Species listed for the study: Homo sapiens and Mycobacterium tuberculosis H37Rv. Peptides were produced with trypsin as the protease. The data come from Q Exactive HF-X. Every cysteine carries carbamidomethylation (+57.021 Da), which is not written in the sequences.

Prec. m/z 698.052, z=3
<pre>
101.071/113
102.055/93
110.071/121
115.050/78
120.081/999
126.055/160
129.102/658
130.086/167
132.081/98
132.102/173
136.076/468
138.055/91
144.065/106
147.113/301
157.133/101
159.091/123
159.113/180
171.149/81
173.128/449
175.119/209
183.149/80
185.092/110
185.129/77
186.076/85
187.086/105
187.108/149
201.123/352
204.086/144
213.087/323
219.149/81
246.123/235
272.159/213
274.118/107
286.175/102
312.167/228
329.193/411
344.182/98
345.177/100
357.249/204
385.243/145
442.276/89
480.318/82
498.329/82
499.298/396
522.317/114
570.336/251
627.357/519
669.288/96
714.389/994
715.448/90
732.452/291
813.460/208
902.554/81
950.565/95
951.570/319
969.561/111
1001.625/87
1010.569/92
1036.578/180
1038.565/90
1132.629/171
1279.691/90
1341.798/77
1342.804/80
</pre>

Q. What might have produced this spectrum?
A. TVAILLKDDYFVSGAGLPGR
ID confidence: firm

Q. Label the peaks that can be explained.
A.
immonium F: 120.081
immonium Y: 136.076
AI-CO internal: 157.133
VS-CO internal: 159.113
a2: 173.128
y1: 175.119
AI internal: 185.129
VS internal: 187.108
b2: 201.123
b3: 272.159
y3-NH3: 312.167
y3: 329.193
a4: 357.249
b4: 385.243
y4: 442.276
b5-H2O: 480.318
b5: 498.329
y5: 499.298
y6: 570.336
y7: 627.357
y8: 714.389
y9: 813.460
b9: 969.561
b10: 1132.629
b11: 1279.691